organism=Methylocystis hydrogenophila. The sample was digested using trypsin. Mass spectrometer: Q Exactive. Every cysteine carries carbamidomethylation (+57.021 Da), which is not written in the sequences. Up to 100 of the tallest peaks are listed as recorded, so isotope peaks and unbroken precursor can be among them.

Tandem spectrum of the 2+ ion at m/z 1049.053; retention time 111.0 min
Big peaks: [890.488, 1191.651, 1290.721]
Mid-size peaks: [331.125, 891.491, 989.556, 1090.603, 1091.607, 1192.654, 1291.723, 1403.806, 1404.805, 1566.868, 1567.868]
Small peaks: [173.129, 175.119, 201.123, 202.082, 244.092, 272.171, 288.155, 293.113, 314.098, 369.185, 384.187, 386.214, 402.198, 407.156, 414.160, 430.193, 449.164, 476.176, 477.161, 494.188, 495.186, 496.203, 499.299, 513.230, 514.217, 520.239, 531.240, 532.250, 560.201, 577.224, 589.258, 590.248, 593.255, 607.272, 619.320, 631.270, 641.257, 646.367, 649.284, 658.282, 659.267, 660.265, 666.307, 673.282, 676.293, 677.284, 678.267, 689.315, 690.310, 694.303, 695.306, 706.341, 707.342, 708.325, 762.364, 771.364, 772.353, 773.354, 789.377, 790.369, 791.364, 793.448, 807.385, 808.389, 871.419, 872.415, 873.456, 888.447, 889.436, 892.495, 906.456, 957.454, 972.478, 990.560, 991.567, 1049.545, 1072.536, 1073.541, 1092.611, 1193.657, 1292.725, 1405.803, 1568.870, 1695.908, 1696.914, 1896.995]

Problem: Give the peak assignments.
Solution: 173.129 -> a2, 175.119 -> y1, 201.123 -> b2, 202.082 -> int. SN, 244.092 -> int. NE, 272.171 -> y2, 288.155 -> b3, 293.113 -> int. EY, 331.125 -> int. SNE, 369.185 -> y3-NH3, 384.187 -> b4-H2O, 386.214 -> y3, 402.198 -> b4, 407.156 -> int. NEY, 430.193 -> int. VSNE, 494.188 -> int. SNEY, 495.186 -> int. SNEY M+1, 499.299 -> y4, 513.230 -> b5-H2O, 514.217 -> b5-NH3, 520.239 -> int. NEYI, 531.240 -> b5, 619.320 -> int. PFFLN, 646.367 -> y5, 666.307 -> a6, 676.293 -> b6-H2O, 677.284 -> b6-NH3, 694.303 -> b6, 695.306 -> b6 M+1, 789.377 -> b7-H2O, 807.385 -> b7, 808.389 -> b7 M+1, 873.456 -> y7-NH3, 888.447 -> b8-H2O, 889.436 -> b8-NH3, 890.488 -> y7, 891.491 -> y7 M+1, 892.495 -> y7 M+2, 906.456 -> b8, 989.556 -> y8, 990.560 -> y8 M+1, 991.567 -> y8 M+2, 1090.603 -> y9, 1091.607 -> y9 M+1, 1092.611 -> y9 M+2, 1191.651 -> y10, 1192.654 -> y10 M+1, 1193.657 -> y10 M+2, 1290.721 -> y11, 1291.723 -> y11 M+1, 1292.725 -> y11 M+2, 1403.806 -> y12, 1404.805 -> y12 M+1, 1405.803 -> y12 M+2, 1566.868 -> y13, 1567.868 -> y13 M+1, 1568.870 -> y13 M+2, 1695.908 -> y14, 1696.914 -> y14 M+1, 1896.995 -> y16

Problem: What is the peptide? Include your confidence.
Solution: TVSNEYIVTTVPFFLNPR
Confidence: confident

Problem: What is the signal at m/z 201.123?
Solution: The ion at m/z 201.123 is b2, corresponding to the first 2 residues (TV), charge 1+.

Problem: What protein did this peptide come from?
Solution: Alpha-amylase (F7D13_10475, A0ABX6EIE3, Methylocystis rosea), residues 117 to 134; the same sequence is also encoded elsewhere (other genes: 1).

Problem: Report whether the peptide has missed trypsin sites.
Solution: No.